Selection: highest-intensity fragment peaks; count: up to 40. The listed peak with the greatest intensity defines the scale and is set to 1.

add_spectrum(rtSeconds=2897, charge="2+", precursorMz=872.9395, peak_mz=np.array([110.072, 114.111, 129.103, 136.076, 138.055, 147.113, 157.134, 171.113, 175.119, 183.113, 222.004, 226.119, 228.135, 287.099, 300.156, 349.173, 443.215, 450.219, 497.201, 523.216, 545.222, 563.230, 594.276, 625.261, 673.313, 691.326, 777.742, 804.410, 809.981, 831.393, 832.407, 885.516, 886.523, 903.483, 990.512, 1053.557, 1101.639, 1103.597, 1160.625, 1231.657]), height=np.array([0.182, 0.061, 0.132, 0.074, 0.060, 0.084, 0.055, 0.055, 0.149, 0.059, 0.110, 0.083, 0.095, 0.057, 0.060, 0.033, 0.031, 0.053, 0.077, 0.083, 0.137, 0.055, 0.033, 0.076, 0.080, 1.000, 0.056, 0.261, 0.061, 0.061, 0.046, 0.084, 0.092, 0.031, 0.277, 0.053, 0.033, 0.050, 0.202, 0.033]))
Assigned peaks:
m/z 147.113: y(1) +K
m/z 349.173: y(3) +SD
m/z 450.219: y(4) +T
m/z 594.276: y(6) +GS
m/z 691.326: y(7) +P
m/z 804.410: y(8) +L
m/z 903.483: y(9) +V
m/z 990.512: y(10) +S
m/z 1103.597: y(11) +I
m/z 1160.625: y(12) +G
m/z 1231.657: y(13) +A
m/z 228.135: b(2) +LN
m/z 129.103: y(1)-H2O
m/z 673.313: y(7)-H2O
m/z 497.201: b(5)-NH3
m/z 625.261: b(7)-NH3
m/z 171.113: int(GI)
m/z 287.099: int(NGD)
m/z 545.222: int(PGSTSD)
Putative peptide: LNGDNAGISVLPGSTSDK
Estimated confidence: 99%
Molecular formula: C72H121N21O29
Matched intensity: 64%
Protein's organism: Homo sapiens
Order not shown by the fragments: L1-N2, G3-N5, G13-S14, S16-D17

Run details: In terms of species, the sample is from Homo sapiens. Digestion: trypsin. Spectra were acquired by HCD fragmentation.